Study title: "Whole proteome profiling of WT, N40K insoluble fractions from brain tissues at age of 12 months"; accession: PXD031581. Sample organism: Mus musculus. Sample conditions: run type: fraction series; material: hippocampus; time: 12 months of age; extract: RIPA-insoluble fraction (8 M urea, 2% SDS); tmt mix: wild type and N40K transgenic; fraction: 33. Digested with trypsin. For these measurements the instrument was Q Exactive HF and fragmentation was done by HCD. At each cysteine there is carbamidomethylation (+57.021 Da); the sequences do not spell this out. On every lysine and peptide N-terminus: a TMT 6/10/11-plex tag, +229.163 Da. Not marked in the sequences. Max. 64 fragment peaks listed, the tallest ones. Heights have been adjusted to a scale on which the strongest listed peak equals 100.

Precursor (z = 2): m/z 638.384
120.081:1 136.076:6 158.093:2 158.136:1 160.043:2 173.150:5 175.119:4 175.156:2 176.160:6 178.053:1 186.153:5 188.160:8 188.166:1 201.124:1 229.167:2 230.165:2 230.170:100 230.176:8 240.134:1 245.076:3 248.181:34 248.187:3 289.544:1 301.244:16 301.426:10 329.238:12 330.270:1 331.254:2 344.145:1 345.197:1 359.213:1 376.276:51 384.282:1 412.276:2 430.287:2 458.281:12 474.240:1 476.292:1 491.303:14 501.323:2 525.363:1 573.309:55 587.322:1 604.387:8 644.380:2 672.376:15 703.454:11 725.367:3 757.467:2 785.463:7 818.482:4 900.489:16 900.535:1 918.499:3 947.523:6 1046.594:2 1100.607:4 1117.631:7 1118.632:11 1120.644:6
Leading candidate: VEDVIDK - 99%
Modified residues: only the fixed ones; Molecular formula: C51[13C]8H100N10[15N]2O18; Monoisotopic mass: 1274.7488 Da; Protein match: Phosphatidylinositol 3,4,5-trisphosphate-dependent Rac exchanger 2 protein (Prex2, Q3LAC4); Position in protein: 780-786; Species: Mus musculus; Residues whose order the peaks leave open: none
Peak labels: 230.170 (cleaved tag), 573.309 (b3), 376.276 (y1), 301.244 (a1), 900.489 (b6), 672.376 (b4), 491.303 (y2), 329.238 (b1), 458.281 (b2), 703.454 (y4), 604.387 (y3), 785.463 (b5), 947.523 (y6), 818.482 (y5), 245.076 (internal ED), 430.287 (a2), 757.467 (a5), 644.380 (a4), 344.145 (internal EDV)